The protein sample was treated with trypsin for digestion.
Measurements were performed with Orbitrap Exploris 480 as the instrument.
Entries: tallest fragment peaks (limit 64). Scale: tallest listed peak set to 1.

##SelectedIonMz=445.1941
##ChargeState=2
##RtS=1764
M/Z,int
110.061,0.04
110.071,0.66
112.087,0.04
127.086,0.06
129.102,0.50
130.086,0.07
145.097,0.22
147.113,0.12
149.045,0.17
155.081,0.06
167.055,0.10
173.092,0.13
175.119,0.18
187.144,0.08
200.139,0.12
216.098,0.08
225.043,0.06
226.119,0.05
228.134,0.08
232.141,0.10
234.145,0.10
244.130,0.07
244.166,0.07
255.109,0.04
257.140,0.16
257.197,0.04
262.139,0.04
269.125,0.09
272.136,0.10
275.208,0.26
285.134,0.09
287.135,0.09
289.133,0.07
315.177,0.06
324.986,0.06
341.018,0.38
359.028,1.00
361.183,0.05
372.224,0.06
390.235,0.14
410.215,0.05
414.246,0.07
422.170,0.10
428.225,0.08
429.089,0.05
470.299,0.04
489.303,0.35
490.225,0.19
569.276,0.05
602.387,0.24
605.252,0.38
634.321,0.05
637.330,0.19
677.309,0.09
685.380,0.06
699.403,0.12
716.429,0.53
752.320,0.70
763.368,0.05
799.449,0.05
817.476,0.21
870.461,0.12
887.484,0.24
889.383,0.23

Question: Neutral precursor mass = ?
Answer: In daltons, 888.374, from (m/z − 1.00728) × 2.

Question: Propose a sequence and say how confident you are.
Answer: {"HFDEEGR": "near certain"}

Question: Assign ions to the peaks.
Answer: {"immonium H": 110.071, "immonium R-NH3": 112.087, "y1": 175.119, "y2": 232.141, "a2": 257.140, "b2": 285.134, "y3": 361.183, "y4": 490.225, "y5": 605.252, "y6": 752.320, "precursor": 889.383}

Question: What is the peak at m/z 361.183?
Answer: The identity of the m/z 361.183 peak is y3: the last 3 residues (EGR), charge 1+.

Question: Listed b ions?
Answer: b2.